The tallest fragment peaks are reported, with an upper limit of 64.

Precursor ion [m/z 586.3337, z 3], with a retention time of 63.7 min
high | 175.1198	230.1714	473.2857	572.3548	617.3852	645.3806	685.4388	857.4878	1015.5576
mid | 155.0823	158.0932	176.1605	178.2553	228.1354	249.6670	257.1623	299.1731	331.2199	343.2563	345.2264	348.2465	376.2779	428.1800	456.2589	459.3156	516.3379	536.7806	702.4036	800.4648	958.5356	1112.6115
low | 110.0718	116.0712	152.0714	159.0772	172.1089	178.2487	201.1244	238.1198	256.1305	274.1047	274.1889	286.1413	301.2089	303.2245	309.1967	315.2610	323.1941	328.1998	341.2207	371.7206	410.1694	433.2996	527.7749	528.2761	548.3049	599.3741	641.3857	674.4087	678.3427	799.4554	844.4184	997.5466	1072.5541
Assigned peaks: internal-PG (155.0823), y1-NH3 (158.0932), internal-GT (159.0772), y1 (175.1198), internal-VQ (228.1354), whole tag (230.1714), internal-PGT-H2O (238.1198), b3-H2O 2+ (249.6670), internal-PGT (256.1305), y2-NH3 (257.1623), internal-TGD (274.1047), y2 (274.1889), internal-GDI (286.1413), internal-VQA (299.1731), b4 2+ (323.1941), y3-NH3 (328.1998), internal-IVQ (341.2207), y3 (345.2264), b5 2+ (371.7206), internal-PGTGD (428.1800), y4-NH3 (456.2589), b2 (459.3156), y4 (473.2857), b3 (516.3379), b9-H2O 2+ (527.7749), b9-H2O 2+ M+1 (528.2761), b9 2+ (536.7806), y5 (572.3548), a4 (617.3852), internal-K[+229.1629]GEP (641.3857), b4 (645.3806), y6 (685.4388), b6 (799.4554), y7 (800.4648), y8 (857.4878), y9 (958.5356), y10-H2O (997.5466), y10 (1015.5576), b9 (1072.5541), y11 (1112.6115)
Match: TK[+229.1629]GEPGTGDIVQAVR - high, 99%
Modifications: a TMT 6/10/11-plex tag on K2
Explained intensity: 79%
Protein match: Pyridoxal 5'-phosphate synthase subunit PdxS (pdxS, B8FZR3)
Precursor neutral mass: 1755.979 Da
Order not shown by the fragments: T1-K2

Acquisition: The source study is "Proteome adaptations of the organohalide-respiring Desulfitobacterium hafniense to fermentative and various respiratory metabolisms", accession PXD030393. The origin of the sample is Desulfitobacterium hafniense DCB-2. Conditions of this sample: strain: DCB-2; material: cells; extract: OFF-Gel peptide fraction; fraction: 07. Enzyme: trypsin. Mass spectrometer: Orbitrap Fusion Lumos. Fragmentation method: HCD.